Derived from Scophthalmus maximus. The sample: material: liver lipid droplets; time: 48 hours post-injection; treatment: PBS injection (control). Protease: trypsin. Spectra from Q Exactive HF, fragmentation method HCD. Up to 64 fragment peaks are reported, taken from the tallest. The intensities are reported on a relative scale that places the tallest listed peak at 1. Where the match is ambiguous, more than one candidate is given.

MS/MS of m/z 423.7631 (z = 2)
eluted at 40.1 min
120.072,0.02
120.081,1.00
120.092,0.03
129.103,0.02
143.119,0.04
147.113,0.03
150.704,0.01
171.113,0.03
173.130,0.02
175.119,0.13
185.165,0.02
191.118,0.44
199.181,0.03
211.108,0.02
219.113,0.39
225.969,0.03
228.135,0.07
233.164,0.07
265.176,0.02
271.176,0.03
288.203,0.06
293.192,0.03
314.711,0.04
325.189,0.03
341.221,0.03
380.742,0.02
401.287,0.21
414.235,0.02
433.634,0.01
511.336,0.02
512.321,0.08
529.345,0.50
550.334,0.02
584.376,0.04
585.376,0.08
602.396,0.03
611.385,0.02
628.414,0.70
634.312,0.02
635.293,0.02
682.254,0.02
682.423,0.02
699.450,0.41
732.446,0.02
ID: FAVQLLR (tentative, 50%); or FAVQLIR (tentative, 50%)
Mass alone cannot separate the I and L versions.
Measured neutral mass: 845.512 Da
What each peak is for the first candidate:
120.072,0.02 none
120.081,1.00 imm F
120.092,0.03 none
129.103,0.02 none
143.119,0.04 internal AV-CO
147.113,0.03 none
150.704,0.01 none
171.113,0.03 internal AV
173.130,0.02 none
175.119,0.13 y1
185.165,0.02 none
191.118,0.44 a2
199.181,0.03 none
211.108,0.02 none
219.113,0.39 b2
225.969,0.03 none
228.135,0.07 internal VQ
233.164,0.07 none
265.176,0.02 y4++
271.176,0.03 y2-NH3
288.203,0.06 y2
293.192,0.03 none
314.711,0.04 y5++
325.189,0.03 none
341.221,0.03 internal VQL
380.742,0.02 none
401.287,0.21 y3
414.235,0.02 none
433.634,0.01 none
511.336,0.02 y4-H2O
512.321,0.08 y4-NH3
529.345,0.50 y4
550.334,0.02 none
584.376,0.04 none
585.376,0.08 none
602.396,0.03 none
611.385,0.02 y5-NH3
628.414,0.70 y5
634.312,0.02 none
635.293,0.02 none
682.254,0.02 none
682.423,0.02 y6-NH3
699.450,0.41 y6
732.446,0.02 none